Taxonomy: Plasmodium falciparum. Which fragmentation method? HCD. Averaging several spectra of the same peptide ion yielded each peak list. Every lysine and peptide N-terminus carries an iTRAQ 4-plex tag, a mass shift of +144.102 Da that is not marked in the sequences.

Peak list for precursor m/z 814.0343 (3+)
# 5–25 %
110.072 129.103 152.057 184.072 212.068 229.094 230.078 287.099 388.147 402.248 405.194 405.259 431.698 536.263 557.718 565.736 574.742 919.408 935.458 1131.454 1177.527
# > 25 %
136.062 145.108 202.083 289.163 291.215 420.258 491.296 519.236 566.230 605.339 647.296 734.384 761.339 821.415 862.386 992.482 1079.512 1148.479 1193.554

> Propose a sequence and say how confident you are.
MENQNTGNDVNSGNSENAEK
Posterior probability: 0.99
Next best: none in contention

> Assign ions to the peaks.
291.215 is y1, 647.296 is b4, 605.339 is y4, 761.339 is b5, 491.296 is y3, 420.258 is y2, 1148.479 is b9, 821.415 is y6, 519.236 is b3, 992.482 is y8, 1193.554 is y10, 734.384 is y5, 145.108 is cleaved tag, 862.386 is b6, 1079.512 is y9, 202.083 is internal NS, 402.248 is y2-H2O, 1131.454 is b9-NH3, 405.194 is b2, 230.078 is internal ND, 287.099 is internal GND, 935.458 is y7, 919.408 is b7, 388.147 is internal TGND, 184.072 is internal NS-H2O

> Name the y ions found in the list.
y1, y2, y3, y4, y5, y6, y7, y8, y9 and y10.

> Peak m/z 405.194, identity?
m/z 405.194 is labelled b2, which refers to the first 2 residues (ME), charge 1+.